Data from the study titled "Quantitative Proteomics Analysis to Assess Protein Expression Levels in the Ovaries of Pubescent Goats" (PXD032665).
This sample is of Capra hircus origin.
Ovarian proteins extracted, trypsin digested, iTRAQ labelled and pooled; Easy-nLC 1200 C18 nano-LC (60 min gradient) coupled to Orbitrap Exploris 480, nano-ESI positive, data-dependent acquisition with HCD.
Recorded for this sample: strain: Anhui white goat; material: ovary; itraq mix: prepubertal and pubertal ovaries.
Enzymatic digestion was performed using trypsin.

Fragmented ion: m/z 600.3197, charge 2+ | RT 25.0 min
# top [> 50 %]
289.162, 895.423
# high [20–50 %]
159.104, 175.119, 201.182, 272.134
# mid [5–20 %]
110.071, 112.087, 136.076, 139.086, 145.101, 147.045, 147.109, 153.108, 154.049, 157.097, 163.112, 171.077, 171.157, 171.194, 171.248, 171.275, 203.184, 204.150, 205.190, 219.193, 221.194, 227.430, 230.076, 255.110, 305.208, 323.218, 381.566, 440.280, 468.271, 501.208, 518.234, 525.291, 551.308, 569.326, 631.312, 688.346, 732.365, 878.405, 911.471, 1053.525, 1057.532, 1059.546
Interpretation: (+304.21)-YTLNDNR, 0.98
Chemical formula: C44[13C]7H82N15[15N]O17 | Calculated monoisotopic mass: 1198.6249 Da | Precursor mass error: -0.0 ppm | Intensity explained: 44% | Bond coverage: 5 of 6 | Precursor neutral mass: 1198.625 Da | Order not fixed by the main ion series: N4-D5
Assigned peaks:
mz,ion
112.087,imm(R-NH3)
136.076,imm(Y)
175.119,y1
230.076,int. ND
272.134,y2-NH3
289.162,y2
440.280,a1
468.271,b1
501.208,y4-NH3
518.234,y4
551.308,b2-H2O
569.326,b2
631.312,y5
732.365,y6
911.471,b5